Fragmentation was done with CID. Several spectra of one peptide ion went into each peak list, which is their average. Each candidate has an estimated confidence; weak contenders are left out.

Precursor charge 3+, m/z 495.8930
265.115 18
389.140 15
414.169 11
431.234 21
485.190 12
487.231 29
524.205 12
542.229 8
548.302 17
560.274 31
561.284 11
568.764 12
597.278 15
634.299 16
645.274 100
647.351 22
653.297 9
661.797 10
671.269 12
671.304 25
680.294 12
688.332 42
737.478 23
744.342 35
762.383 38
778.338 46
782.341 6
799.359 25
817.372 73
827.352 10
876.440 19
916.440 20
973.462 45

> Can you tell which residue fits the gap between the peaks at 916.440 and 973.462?
Subtraction gives 57.022, which matches the residue mass of glycine (G) (57.021).

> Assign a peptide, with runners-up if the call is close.
YEGYGVEQEHFK (99%)

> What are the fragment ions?
ion	m/z
y3	431.234
y4	560.274
y5	688.332
y6	817.372
y7	916.440
y8	973.462
y8^2	487.231
y9^2	568.764
y10^2	597.278
y11^2	661.797
y5-NH3	671.304
y6-H2O	799.359
a2	265.115
EHF internal	414.169
EQEH internal	524.205
QEHF internal	542.229
y4 M+1	561.284